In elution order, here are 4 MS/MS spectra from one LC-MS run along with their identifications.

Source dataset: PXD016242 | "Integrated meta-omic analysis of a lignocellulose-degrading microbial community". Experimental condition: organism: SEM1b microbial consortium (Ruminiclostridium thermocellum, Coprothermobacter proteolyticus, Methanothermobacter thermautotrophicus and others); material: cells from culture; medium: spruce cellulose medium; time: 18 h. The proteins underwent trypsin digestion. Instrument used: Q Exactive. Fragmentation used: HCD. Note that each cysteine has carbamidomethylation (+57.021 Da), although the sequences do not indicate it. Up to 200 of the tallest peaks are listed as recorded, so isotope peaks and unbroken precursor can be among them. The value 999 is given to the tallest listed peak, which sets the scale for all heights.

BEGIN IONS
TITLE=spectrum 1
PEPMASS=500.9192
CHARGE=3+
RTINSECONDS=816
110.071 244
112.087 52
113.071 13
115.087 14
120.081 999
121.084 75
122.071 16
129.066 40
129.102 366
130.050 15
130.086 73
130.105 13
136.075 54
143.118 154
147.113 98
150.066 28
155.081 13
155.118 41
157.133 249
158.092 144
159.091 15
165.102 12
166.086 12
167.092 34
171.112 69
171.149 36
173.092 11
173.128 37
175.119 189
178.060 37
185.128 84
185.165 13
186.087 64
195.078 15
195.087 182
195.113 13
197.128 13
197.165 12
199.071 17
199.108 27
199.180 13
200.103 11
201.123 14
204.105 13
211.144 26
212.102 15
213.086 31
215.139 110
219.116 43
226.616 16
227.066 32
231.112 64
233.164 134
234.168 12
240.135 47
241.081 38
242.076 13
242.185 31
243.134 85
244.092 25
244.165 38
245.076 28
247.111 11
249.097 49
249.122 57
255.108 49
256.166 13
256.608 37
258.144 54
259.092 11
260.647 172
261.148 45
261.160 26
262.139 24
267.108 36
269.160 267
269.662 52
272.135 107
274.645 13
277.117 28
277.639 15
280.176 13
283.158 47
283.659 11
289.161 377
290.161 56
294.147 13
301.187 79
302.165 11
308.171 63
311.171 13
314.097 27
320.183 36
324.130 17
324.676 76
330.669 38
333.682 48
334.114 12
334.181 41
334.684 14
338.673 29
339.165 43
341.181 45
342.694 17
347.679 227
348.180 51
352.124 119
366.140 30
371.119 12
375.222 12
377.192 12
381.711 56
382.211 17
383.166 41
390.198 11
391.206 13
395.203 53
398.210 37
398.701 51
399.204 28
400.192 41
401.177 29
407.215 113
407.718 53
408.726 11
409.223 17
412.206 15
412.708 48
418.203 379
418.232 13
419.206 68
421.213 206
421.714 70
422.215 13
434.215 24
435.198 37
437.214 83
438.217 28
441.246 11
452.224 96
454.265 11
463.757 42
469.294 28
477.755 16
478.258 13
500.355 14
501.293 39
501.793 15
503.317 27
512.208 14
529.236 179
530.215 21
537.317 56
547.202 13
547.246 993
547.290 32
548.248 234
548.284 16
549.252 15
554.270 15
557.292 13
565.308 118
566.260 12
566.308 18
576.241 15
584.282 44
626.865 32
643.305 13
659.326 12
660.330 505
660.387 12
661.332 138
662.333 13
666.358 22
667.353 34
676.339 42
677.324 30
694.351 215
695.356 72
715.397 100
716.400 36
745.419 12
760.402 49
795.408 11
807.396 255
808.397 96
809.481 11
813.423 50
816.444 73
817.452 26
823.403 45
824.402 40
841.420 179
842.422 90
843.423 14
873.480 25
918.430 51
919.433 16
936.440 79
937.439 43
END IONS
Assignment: KEHGIEFLEENR [near certain]
Elemental formula: C65H101N19O22; Calculated monoisotopic mass: 1499.7369 Da
Ions assigned: {"175.119": "y1", "289.161": "y2", "418.203": "y3", "547.246": "y4", "660.330": "y5", "330.669": "y5++", "807.396": "y6", "936.440": "y7", "258.144": "b2", "395.203": "b3", "452.224": "b4", "226.616": "b4++", "565.308": "b5", "283.158": "b5++", "694.351": "b6", "347.679": "b6++", "841.420": "b7", "421.213": "b7++", "477.755": "b8++", "158.092": "y1-NH3", "272.135": "y2-NH3", "400.192": "y3-H2O", "401.177": "y3-NH3", "529.236": "y4-H2O", "530.215": "y4-NH3", "643.305": "y5-NH3", "918.430": "y7-H2O", "240.135": "b2-H2O", "377.192": "b3-H2O", "434.215": "b4-H2O", "435.198": "b4-NH3", "548.284": "b5-NH3", "274.645": "b5-NH3++", "676.339": "b6-H2O", "677.324": "b6-NH3", "338.673": "b6-H2O++", "339.165": "b6-NH3++", "823.403": "b7-H2O", "412.206": "b7-H2O++", "537.317": "a5", "666.358": "a6", "813.423": "a7", "143.118": "internal-GI-CO", "167.092": "internal-HG-CO", "171.112": "internal-GI", "195.087": "internal-HG", "215.139": "internal-IE-CO", "233.164": "internal-FL-CO", "241.081": "internal-EE-H2O", "243.134": "internal-IE", "244.092": "internal-EN", "249.097": "internal-EH-H2O", "249.122": "internal-EF-CO", "259.092": "internal-EE", "261.160": "internal-FL", "267.108": "internal-EH", "277.117": "internal-EF", "308.171": "internal-HGI", "324.130": "internal-EHG", "390.198": "internal-IEF", "437.214": "internal-EHGI", "110.071": "imm. H", "112.087": "imm. R-NH3", "120.081": "imm. F", "121.084": "imm. F isotope", "234.168": "internal-FL-CO isotope", "283.659": "b5++ isotope", "290.161": "y2 isotope", "348.180": "b6++ isotope", "419.206": "y3 isotope", "421.714": "b7++ isotope", "422.215": "b7++ 2nd isotope", "438.217": "internal-EHGI isotope", "478.258": "b8++ isotope", "548.248": "y4 isotope", "549.252": "y4 2nd isotope", "566.308": "b5 isotope", "661.332": "y5 isotope", "662.333": "y5 2nd isotope", "695.356": "b6 isotope", "808.397": "y6 isotope", "824.402": "b7-H2O isotope", "842.422": "b7 isotope", "843.423": "b7 2nd isotope", "919.433": "y7-H2O isotope", "937.439": "y7 isotope"}

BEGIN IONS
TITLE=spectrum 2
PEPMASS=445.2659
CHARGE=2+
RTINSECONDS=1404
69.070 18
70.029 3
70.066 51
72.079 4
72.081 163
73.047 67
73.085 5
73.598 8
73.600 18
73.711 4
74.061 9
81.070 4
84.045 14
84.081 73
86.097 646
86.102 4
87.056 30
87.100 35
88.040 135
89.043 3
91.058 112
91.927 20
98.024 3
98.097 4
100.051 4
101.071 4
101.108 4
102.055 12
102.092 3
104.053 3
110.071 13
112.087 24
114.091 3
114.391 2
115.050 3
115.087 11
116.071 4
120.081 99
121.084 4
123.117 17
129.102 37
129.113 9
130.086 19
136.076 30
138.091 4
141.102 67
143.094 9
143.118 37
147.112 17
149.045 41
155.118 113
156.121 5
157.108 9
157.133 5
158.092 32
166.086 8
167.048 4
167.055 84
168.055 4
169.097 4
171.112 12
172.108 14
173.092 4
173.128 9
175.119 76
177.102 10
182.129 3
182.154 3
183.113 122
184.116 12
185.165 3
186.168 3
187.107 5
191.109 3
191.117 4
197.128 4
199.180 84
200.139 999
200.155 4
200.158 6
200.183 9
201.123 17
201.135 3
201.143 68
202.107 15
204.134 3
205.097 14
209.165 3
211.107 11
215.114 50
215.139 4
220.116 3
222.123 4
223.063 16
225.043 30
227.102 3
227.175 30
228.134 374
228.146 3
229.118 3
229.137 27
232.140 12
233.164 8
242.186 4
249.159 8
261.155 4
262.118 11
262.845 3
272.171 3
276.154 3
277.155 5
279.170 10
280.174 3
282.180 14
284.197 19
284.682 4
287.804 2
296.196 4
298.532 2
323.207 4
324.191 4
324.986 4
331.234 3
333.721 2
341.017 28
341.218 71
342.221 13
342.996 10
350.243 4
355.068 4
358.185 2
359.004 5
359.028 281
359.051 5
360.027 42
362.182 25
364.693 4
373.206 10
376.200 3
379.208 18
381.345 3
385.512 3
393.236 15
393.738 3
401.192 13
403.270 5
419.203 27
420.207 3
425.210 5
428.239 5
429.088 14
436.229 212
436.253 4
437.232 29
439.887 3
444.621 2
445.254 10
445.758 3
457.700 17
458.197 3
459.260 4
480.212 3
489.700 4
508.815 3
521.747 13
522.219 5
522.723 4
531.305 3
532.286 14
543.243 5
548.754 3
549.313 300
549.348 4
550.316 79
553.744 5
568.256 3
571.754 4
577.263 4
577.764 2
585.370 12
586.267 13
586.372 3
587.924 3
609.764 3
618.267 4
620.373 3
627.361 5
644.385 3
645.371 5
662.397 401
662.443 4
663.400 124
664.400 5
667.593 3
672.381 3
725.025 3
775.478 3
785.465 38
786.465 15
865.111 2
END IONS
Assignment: NIIIGFGR [near certain]
Elemental formula: C41H68N12O10; Calculated monoisotopic mass: 888.5181 Da
Ions assigned: {"175.119": "y1", "232.140": "y2", "379.208": "y3", "436.229": "y4", "549.313": "y5", "662.397": "y6", "775.478": "y7", "228.134": "b2", "341.218": "b3", "157.108": "y1-H2O", "158.092": "y1-NH3", "215.114": "y2-NH3", "362.182": "y3-NH3", "419.203": "y4-NH3", "532.286": "y5-NH3", "645.371": "y6-NH3", "211.107": "b2-NH3", "323.207": "b3-H2O", "324.191": "b3-NH3", "87.056": "a1", "200.139": "a2", "143.118": "internal-IG-CO", "171.112": "internal-IG", "177.102": "internal-GF-CO", "199.180": "internal-II-CO", "205.097": "internal-GF", "227.175": "internal-II", "262.118": "internal-GFG", "284.197": "internal-IIG", "86.097": "imm. L/I", "112.087": "imm. R-NH3", "120.081": "imm. F", "129.113": "imm. R", "87.100": "imm. L/I isotope", "121.084": "imm. F isotope", "229.137": "b2 isotope", "342.221": "b3 isotope", "420.207": "y4-NH3 isotope", "437.232": "y4 isotope", "550.316": "y5 isotope", "663.400": "y6 isotope", "664.400": "y6 2nd isotope"}

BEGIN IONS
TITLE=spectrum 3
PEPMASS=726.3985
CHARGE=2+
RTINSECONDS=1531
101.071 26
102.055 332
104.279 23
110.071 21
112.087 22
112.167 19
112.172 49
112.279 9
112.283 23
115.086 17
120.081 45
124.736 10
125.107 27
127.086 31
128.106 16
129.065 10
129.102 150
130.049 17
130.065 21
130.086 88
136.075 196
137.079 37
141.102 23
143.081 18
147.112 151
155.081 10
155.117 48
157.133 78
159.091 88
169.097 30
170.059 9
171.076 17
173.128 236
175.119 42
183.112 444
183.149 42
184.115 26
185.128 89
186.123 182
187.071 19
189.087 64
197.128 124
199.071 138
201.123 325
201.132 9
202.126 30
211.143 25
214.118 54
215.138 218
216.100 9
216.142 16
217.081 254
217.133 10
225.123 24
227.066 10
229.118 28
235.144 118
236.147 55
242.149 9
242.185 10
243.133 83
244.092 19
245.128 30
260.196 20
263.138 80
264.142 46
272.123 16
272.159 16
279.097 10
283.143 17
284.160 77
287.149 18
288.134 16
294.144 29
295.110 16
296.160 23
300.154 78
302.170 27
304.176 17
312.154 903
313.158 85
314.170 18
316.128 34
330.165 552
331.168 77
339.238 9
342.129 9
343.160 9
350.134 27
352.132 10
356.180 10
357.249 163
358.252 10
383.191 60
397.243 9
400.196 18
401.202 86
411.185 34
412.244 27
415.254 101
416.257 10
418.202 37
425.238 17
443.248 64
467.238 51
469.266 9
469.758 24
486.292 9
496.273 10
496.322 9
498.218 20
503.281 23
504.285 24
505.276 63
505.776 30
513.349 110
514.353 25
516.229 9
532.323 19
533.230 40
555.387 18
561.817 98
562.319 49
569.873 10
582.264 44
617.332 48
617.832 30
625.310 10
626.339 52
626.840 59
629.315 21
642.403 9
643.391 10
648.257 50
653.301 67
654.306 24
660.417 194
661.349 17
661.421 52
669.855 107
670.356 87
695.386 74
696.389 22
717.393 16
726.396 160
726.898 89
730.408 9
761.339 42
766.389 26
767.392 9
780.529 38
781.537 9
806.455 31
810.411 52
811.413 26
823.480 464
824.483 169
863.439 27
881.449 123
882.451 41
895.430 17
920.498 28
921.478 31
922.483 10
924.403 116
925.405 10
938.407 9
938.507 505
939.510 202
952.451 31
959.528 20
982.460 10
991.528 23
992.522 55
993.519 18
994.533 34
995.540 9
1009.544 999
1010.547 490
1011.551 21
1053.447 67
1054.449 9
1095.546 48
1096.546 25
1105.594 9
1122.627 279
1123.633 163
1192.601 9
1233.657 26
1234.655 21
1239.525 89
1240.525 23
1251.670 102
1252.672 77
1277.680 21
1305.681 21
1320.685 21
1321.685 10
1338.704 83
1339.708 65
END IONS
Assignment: LSEIADYFRPLK [near certain]
Elemental formula: C68H106N16O19; Calculated monoisotopic mass: 1450.7820 Da
Ions assigned: {"147.112": "y1", "260.196": "y2", "357.249": "y3", "513.349": "y4", "660.417": "y5", "823.480": "y6", "412.244": "y6++", "938.507": "y7", "469.758": "y7++", "1009.544": "y8", "505.276": "y8++", "1122.627": "y9", "561.817": "y9++", "1251.670": "y10", "626.339": "y10++", "1338.704": "y11", "669.855": "y11++", "201.123": "b2", "330.165": "b3", "443.248": "b4", "629.315": "b6", "1095.546": "b9", "1192.601": "b10", "1305.681": "b11", "129.102": "y1-H2O", "130.086": "y1-NH3", "242.185": "y2-H2O", "339.238": "y3-H2O", "496.322": "y4-NH3", "643.391": "y5-NH3", "806.455": "y6-NH3", "920.498": "y7-H2O", "921.478": "y7-NH3", "991.528": "y8-H2O", "992.522": "y8-NH3", "1105.594": "y9-NH3", "1233.657": "y10-H2O", "617.332": "y10-H2O++", "1320.685": "y11-H2O", "183.112": "b2-H2O", "312.154": "b3-H2O", "425.238": "b4-H2O", "496.273": "b5-H2O", "173.128": "a2", "302.170": "a3", "415.254": "a4", "1277.680": "a11", "717.393": "p-H2O++", "726.396": "p++", "157.133": "internal-IA-CO", "183.149": "internal-PL-CO", "185.128": "internal-IA", "187.071": "internal-AD", "189.087": "internal-SE-CO", "199.071": "internal-SE-H2O", "211.143": "internal-PL", "215.138": "internal-EI-CO", "217.081": "internal-SE", "225.123": "internal-EI-H2O", "243.133": "internal-EI", "279.097": "internal-DY", "296.160": "internal-EIA-H2O", "300.154": "internal-IAD", "304.176": "internal-FR", "314.170": "internal-EIA", "350.134": "internal-ADY", "401.202": "internal-SEIA", "467.238": "internal-YFR", "582.264": "internal-DYFR", "102.055": "imm. E", "112.087": "imm. R-NH3", "120.081": "imm. F", "136.075": "imm. Y", "137.079": "imm. Y isotope", "184.115": "b2-H2O isotope", "202.126": "b2 isotope", "216.142": "internal-EI-CO isotope", "313.158": "b3-H2O isotope", "331.168": "b3 isotope", "358.252": "y3 isotope", "416.257": "a4 isotope", "505.776": "y8++ isotope", "514.353": "y4 isotope", "562.319": "y9++ isotope", "617.832": "y10-H2O++ isotope", "626.840": "y10++ isotope", "661.421": "y5 isotope", "670.356": "y11++ isotope", "726.898": "p++ isotope", "824.483": "y6 isotope", "922.483": "y7-NH3 isotope", "939.510": "y7 isotope", "993.519": "y8-NH3 isotope", "1010.547": "y8 isotope", "1011.551": "y8 2nd isotope", "1096.546": "b9 isotope", "1123.633": "y9 isotope", "1234.655": "y10-H2O isotope", "1252.672": "y10 isotope", "1321.685": "y11-H2O isotope", "1339.708": "y11 isotope"}

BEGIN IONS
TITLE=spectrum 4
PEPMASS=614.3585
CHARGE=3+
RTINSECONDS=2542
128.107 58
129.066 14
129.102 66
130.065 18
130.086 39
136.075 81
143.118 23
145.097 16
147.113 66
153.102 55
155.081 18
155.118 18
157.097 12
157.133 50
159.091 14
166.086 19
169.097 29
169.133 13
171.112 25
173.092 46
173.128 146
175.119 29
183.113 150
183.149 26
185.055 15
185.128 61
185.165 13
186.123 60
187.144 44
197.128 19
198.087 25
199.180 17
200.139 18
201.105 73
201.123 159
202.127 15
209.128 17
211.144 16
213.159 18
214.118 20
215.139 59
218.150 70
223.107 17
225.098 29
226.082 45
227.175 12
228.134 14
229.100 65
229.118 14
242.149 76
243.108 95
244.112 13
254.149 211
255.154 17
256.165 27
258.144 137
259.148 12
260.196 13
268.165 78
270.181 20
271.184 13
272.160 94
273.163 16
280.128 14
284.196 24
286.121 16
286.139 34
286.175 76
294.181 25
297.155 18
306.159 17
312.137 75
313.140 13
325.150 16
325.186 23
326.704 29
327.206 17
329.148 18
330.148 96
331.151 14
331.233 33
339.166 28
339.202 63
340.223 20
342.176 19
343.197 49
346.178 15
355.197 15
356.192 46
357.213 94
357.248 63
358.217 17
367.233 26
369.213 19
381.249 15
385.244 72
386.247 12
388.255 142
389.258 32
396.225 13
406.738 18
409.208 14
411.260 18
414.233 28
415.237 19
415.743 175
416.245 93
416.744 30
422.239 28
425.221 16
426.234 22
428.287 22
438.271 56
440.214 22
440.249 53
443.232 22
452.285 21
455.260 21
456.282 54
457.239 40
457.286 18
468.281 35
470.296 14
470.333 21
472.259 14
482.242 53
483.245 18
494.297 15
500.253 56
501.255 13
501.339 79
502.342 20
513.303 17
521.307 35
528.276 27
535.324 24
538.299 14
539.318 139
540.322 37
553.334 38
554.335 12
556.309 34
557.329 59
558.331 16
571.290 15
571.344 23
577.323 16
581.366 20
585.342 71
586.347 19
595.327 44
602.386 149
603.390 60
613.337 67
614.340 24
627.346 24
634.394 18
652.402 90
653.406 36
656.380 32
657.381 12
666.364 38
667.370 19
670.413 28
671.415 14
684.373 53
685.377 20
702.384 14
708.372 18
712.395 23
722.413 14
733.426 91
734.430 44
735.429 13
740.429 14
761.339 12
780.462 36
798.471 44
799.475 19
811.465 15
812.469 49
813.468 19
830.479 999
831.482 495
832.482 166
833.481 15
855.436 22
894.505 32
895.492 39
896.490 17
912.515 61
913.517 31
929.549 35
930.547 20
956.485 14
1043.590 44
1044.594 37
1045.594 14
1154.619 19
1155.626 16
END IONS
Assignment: VTALATLQNVPMTLGLAK [near certain]
Elemental formula: C82H145N21O24S; Calculated monoisotopic mass: 1840.0492 Da
Ions assigned: {"147.113": "y1", "218.150": "y2", "331.233": "y3", "388.255": "y4", "501.339": "y5", "602.386": "y6", "733.426": "y7", "830.479": "y8", "415.743": "y8++", "929.549": "y9", "1043.590": "y10", "201.123": "b2", "272.160": "b3", "385.244": "b4", "456.282": "b5", "557.329": "b6", "670.413": "b7", "798.471": "b8", "912.515": "b9", "129.102": "y1-H2O", "130.086": "y1-NH3", "200.139": "y2-H2O", "812.469": "y8-H2O", "406.738": "y8-H2O++", "1154.619": "y11-NH3", "577.323": "y11-H2O++", "183.113": "b2-H2O", "254.149": "b3-H2O", "367.233": "b4-H2O", "438.271": "b5-H2O", "539.318": "b6-H2O", "652.402": "b7-H2O", "780.462": "b8-H2O", "894.505": "b9-H2O", "895.492": "b9-NH3", "173.128": "a2", "357.248": "a4", "428.287": "a5", "143.118": "internal-LG-CO", "145.097": "internal-TA-CO", "155.081": "internal-TA-H2O", "157.133": "internal-AL-CO", "169.133": "internal-VP-CO", "171.112": "internal-LG", "173.092": "internal-TA", "185.128": "internal-AL", "186.123": "internal-NV-CO", "187.144": "internal-TL-CO", "197.128": "internal-VP", "201.105": "internal-PM-CO", "214.118": "internal-NV", "215.139": "internal-TL", "229.100": "internal-PM", "242.149": "internal-LQ", "243.108": "internal-QN", "256.165": "internal-ALA", "268.165": "internal-TAL-H2O", "284.196": "internal-LGL", "286.175": "internal-TAL", "312.137": "internal-PMT-H2O", "325.186": "internal-TLQ-H2O", "330.148": "internal-PMT", "342.176": "internal-QNV", "343.197": "internal-TLQ", "346.178": "internal-MTL", "356.192": "internal-LQN", "357.213": "internal-TALA", "414.233": "internal-ATLQ", "443.232": "internal-PMTL", "455.260": "internal-LQNV", "457.239": "internal-TLQN", "500.253": "internal-PMTLG", "613.337": "internal-PMTLGL", "202.127": "b2 isotope", "244.112": "internal-QN isotope", "255.154": "b3-H2O isotope", "273.163": "b3 isotope", "313.140": "internal-PMT-H2O isotope", "331.151": "internal-PMT isotope", "358.217": "internal-TALA isotope", "386.247": "b4 isotope", "389.258": "y4 isotope", "416.245": "y8++ isotope", "416.744": "y8++ 2nd isotope", "457.286": "b5 isotope", "501.255": "internal-PMTLG isotope", "502.342": "y5 isotope", "540.322": "b6-H2O isotope", "558.331": "b6 isotope", "603.390": "y6 isotope", "614.340": "internal-PMTLGL isotope", "653.406": "b7-H2O isotope", "671.415": "b7 isotope", "734.430": "y7 isotope", "735.429": "y7 2nd isotope", "799.475": "b8 isotope", "813.468": "y8-H2O isotope", "831.482": "y8 isotope", "832.482": "y8 2nd isotope", "833.481": "y8 3rd isotope", "896.490": "b9-NH3 isotope", "913.517": "b9 isotope", "930.547": "y9 isotope", "1044.594": "y10 isotope", "1045.594": "y10 2nd isotope", "1155.626": "y11-NH3 isotope"}